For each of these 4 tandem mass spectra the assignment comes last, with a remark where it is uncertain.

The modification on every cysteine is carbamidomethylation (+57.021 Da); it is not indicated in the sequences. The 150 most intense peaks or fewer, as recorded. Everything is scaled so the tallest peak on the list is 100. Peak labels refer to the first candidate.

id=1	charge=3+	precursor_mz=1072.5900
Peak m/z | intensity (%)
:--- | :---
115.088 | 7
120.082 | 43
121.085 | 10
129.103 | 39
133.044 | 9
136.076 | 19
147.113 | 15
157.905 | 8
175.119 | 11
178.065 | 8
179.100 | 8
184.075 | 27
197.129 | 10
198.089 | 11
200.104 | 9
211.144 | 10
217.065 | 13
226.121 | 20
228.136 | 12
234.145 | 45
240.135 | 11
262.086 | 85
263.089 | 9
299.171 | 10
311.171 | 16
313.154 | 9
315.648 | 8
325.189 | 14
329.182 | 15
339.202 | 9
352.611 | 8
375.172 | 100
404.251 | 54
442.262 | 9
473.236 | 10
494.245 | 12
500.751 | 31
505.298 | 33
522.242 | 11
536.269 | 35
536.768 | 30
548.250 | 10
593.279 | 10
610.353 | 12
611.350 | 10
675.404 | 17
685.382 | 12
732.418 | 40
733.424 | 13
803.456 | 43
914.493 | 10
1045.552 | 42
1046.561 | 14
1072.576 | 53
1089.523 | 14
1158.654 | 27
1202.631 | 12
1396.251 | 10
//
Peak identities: 120.08: imm(F), 121.09: imm(F) M+1, 129.10: y1-H2O, 147.11: y1, 198.09: b2-CH4SO, 200.10: internal AQ, 228.14: internal NI, 234.15: y2, 262.09: b2, 263.09: b2 M+1, 299.17: internal AGGL, 311.17: b3-CH4SO, 325.19: internal PNL, 329.18: internal NLT, 375.17: b3, 404.25: y4, 494.25: a4, 505.30: y5, 522.24: b4, 593.28: b5, 610.35: internal PNLTAL, 675.40: y7, 732.42: y8, 733.42: y8 M+1, 803.46: y9, 914.49: y10-NH3, 1045.55: y11, 1046.56: y11 M+1, 1089.52: b10, 1158.65: y12, 1202.63: b11
Call: M[Oxidation]NIFAPNLTALIGSLTAAQLLNQAGGLTGLSK with an M+1 precursor (fairly confident, 90%)

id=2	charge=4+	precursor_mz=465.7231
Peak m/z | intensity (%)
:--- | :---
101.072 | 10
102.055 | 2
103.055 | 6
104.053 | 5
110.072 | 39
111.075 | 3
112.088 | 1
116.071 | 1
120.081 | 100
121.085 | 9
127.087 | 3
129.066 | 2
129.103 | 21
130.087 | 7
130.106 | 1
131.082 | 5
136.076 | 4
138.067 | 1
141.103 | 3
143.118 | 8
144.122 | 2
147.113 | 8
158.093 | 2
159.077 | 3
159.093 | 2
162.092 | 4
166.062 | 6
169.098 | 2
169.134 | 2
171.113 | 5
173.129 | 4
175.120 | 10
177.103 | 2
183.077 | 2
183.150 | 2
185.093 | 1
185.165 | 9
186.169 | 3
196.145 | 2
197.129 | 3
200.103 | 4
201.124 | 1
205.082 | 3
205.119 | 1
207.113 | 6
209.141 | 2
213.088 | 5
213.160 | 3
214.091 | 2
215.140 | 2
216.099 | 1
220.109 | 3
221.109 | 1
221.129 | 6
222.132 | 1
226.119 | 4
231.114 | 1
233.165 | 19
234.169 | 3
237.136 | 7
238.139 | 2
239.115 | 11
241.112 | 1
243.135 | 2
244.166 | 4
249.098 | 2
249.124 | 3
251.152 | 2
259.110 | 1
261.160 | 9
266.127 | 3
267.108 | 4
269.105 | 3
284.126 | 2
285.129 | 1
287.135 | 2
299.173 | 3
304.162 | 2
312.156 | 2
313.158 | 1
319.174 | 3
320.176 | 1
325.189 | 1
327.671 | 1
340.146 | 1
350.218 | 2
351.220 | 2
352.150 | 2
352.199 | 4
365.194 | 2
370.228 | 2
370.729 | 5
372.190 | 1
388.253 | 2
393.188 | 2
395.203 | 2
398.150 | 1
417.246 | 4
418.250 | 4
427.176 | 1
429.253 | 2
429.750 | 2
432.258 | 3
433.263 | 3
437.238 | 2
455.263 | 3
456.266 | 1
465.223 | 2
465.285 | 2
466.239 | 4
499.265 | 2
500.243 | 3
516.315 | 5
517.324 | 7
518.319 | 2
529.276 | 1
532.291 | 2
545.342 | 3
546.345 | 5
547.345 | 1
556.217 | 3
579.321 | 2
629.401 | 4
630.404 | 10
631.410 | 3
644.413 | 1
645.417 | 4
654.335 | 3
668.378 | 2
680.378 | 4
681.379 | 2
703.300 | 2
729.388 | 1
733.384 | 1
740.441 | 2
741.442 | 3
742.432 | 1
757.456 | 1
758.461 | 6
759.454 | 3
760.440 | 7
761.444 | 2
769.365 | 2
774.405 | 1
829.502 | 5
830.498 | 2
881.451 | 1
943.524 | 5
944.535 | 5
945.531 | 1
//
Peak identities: -
Call: no peptide assigned

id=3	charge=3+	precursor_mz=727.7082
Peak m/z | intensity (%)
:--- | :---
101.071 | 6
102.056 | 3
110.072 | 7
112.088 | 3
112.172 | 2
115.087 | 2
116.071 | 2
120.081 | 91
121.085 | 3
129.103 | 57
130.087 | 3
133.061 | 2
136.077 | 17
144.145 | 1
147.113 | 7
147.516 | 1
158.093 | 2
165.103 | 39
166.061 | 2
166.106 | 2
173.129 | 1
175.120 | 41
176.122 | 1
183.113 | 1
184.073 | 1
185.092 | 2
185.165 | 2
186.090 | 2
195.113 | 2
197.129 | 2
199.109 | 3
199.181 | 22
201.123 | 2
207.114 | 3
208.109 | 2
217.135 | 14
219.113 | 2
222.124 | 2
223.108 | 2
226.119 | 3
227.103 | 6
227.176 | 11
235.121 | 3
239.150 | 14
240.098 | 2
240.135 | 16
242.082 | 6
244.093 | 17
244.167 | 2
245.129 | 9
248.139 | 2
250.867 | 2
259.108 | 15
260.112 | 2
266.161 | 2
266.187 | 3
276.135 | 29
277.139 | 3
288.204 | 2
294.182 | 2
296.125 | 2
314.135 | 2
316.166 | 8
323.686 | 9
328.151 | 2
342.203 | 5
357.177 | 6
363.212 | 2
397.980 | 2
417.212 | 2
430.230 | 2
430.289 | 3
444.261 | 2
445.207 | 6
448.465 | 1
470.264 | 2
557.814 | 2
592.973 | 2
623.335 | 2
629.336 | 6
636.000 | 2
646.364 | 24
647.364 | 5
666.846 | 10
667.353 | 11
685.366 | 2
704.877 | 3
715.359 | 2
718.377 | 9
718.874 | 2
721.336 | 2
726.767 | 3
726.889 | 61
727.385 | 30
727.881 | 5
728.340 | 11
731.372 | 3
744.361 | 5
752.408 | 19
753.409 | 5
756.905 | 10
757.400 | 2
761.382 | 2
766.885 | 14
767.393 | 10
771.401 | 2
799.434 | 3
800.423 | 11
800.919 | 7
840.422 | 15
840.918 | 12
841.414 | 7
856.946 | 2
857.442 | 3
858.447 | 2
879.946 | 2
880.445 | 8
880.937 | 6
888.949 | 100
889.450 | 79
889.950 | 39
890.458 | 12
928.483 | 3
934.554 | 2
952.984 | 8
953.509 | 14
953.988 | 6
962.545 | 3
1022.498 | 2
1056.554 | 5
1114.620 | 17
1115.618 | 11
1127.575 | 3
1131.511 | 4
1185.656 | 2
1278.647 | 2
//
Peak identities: 101.07: imm(Q), 102.06: imm(E), 112.09: imm(R-NH3), 120.08: imm(F), 121.09: imm(F) M+1, 158.09: y1-NH3, 175.12: y1, 176.12: y1 M+1, 217.14: internal PF-CO, 219.11: internal FA, 245.13: internal PF, 248.14: a2, 259.11: b2-NH3, 260.11: b2-NH3 M+1, 276.14: b2, 277.14: b2 M+1, 316.17: b5-NH3++, 323.69: y5++, 430.29: y3, 444.26: internal KPFA, 445.21: internal PFAE, 623.34: y11++, 629.34: y5-NH3, 646.36: y5, 647.36: y5 M+1, 666.85: y12++, 667.35: y12++ M+1, 731.37: y13++, 744.36: y6-NH3, 761.38: y6, 766.89: y14++, 767.39: y14++ M+1, 840.42: y15++, 840.92: y15++ M+1, 841.41: y15++ M+2, 857.44: y7-NH3, 858.45: y7-NH3 M+1, 879.95: y16-H2O++, 880.45: y16-NH3++, 888.95: y16++, 889.45: y16++ M+1, 889.95: y16++ M+2, 890.46: y16++ M+3, 928.48: y8-NH3, 952.98: y17++, 1056.55: y9-NH3, 1127.58: y10-NH3
Call: FQKPFAESTAQAIDSEVRR with an M+1 precursor (confident, 99%)

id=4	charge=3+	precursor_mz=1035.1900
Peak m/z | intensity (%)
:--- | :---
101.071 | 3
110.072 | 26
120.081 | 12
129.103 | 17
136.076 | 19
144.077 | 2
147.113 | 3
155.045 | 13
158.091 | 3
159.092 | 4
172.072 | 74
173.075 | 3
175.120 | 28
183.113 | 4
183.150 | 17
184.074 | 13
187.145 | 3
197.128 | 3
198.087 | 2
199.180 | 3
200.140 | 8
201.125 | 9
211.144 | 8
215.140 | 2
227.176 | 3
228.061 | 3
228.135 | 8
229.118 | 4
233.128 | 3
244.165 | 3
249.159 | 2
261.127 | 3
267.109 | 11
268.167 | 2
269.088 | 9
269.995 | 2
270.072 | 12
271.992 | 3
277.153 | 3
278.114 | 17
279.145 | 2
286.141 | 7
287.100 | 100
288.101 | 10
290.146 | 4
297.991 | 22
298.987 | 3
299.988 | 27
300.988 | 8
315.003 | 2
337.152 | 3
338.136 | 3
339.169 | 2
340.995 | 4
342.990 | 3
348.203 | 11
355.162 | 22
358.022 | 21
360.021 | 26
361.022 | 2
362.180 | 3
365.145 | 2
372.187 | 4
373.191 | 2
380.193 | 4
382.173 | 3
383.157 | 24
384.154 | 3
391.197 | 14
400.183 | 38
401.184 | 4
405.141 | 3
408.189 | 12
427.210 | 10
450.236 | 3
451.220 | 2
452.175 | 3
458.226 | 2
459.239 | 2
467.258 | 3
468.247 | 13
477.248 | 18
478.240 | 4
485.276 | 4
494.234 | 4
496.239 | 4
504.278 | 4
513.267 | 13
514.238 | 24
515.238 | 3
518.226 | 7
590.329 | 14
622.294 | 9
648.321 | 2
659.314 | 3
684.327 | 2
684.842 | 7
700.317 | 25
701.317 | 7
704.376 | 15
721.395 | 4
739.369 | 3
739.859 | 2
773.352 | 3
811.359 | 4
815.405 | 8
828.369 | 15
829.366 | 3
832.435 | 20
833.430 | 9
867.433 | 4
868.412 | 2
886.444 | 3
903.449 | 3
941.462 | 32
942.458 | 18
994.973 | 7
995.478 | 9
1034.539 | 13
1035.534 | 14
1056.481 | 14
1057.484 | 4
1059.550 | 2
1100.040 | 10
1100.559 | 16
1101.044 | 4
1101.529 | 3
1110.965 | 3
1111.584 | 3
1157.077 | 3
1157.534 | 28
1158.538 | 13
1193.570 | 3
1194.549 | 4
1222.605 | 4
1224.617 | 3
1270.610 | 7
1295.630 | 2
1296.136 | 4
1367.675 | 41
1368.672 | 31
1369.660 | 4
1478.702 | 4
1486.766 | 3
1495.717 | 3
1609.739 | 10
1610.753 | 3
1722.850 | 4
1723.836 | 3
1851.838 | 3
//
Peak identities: 101.07: imm(Q), 110.07: imm(H), 136.08: imm(Y), 144.08: a2, 155.05: b2-NH3, 158.09: y1-NH3, 159.09: imm(W), 172.07: b2, 173.08: b2 M+1, 175.12: y1, 183.15: internal IP-CO, 187.15: internal IT-CO, 197.13: internal IT-H2O, 199.18: internal LL-CO, 200.14: internal NI-CO, 201.13: internal DL-CO, 211.14: internal IP, 215.14: internal IT, 227.18: internal LL, 228.14: internal NI, 229.12: internal DL, 249.16: internal LY-CO, 267.11: internal HE, 269.09: b3-H2O, 270.07: b3-NH3, 277.15: internal LY, 278.11: internal YN, 286.14: internal GDL, 287.10: b3, 288.10: b3 M+1, 290.15: y2, 348.20: internal PIH, 362.18: internal IHE-H2O, 372.19: a4, 373.19: a4 M+1, 380.19: internal IHE, 382.17: b4-H2O, 383.16: b4-NH3, 391.20: internal LYN, 400.18: b4, 401.18: b4 M+1, 427.21: y3, 458.23: internal TDLQ, 477.25: internal PIHE, 485.28: a5, 494.23: internal HELN, 496.24: b5-NH3, 504.28: internal LLYN, 513.27: b5, 514.24: y4, 515.24: y4 M+1, 590.33: internal PIHEL, 659.31: b6-NH3, 684.33: y11++, 700.32: y5, 701.32: y5 M+1, 704.38: internal PIHELN, 739.37: y12-H2O++, 739.86: y12-NH3++, 773.35: b7-NH3, 811.36: y6-NH3, 828.37: y6, 829.37: y6 M+1, 886.44: b8-NH3, 903.45: b8, 941.46: y7, 942.46: y7 M+1, 994.97: y16++, 995.48: y16++ M+1, 1056.48: y8, 1057.48: y8 M+1, 1100.04: y18++, 1157.53: y9, 1158.54: y9 M+1, 1270.61: y10, 1367.68: y11, 1368.67: y11 M+1, 1478.70: y12-NH3, 1495.72: y12, 1722.85: y14
Call: NGDLLYNIPIHELNQPITDLQWSHDR with an M+2 precursor (fairly confident, 95%)

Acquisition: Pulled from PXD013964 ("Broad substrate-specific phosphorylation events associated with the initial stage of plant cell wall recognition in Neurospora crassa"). The material is from Neurospora crassa. Conditions of this sample: strain: FGSC 2489; genotype: wild type; medium: Vogel's salts, pre-grown on 2% sucrose; treatment: D-xylose; dose: 2 mM; time: 2 minute. Digested with trypsin. The data come from Q Exactive.